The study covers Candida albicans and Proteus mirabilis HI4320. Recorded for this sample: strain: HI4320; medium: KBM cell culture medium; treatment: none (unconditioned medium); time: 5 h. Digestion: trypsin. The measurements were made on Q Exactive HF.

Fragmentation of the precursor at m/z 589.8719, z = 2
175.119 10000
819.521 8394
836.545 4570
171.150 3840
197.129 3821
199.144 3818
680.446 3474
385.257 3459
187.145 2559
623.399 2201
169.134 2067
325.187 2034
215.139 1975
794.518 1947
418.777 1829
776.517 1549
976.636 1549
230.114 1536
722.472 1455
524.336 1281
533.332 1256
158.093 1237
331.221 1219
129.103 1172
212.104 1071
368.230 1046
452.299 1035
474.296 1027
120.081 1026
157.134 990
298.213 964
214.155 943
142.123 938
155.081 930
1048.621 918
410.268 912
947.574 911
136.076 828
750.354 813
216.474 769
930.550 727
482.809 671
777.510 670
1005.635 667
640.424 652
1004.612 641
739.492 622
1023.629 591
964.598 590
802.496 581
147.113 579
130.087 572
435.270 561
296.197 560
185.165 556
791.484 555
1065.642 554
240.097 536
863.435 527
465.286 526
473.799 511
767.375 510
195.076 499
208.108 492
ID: ITQPVVRPLR
Assignment confidence: 0.99
Other possibilities: nothing close
Calculated monoisotopic mass: 1177.7295 Da | Mass error: -0.2 ppm | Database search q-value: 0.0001 | Protein's organism: Proteus mirabilis | Measured neutral mass: 1177.729 Da | Order not fixed by the main ion series: V6-R7, P8-L9
Peak annotations: 158.093 = y1-NH3 | 171.150 = internal-VV-CO | 175.119 = y1 | 187.145 = a2 | 197.129 = b2-H2O | 199.144 = internal-VV | 212.104 = internal-TQ-H2O | 215.139 = b2 | 230.114 = internal-TQ | 296.197 = internal-PVV | 325.187 = b3-H2O | 368.230 = y3-NH3 | 385.257 = y3 | 410.268 = y7-NH3^2 | 418.777 = y7^2 | 452.299 = internal-PVVR | 474.296 = y8-NH3^2 | 482.809 = y8^2 | 524.336 = y4-NH3 | 533.332 = y9^2 | 623.399 = y5-NH3 | 640.424 = y5 | 722.472 = y6-NH3 | 739.492 = y6 | 819.521 = y7-NH3 | 836.545 = y7 | 947.574 = y8-NH3 | 964.598 = y8 | 1004.612 = b9 | 1048.621 = y9-NH3 | 1065.642 = y9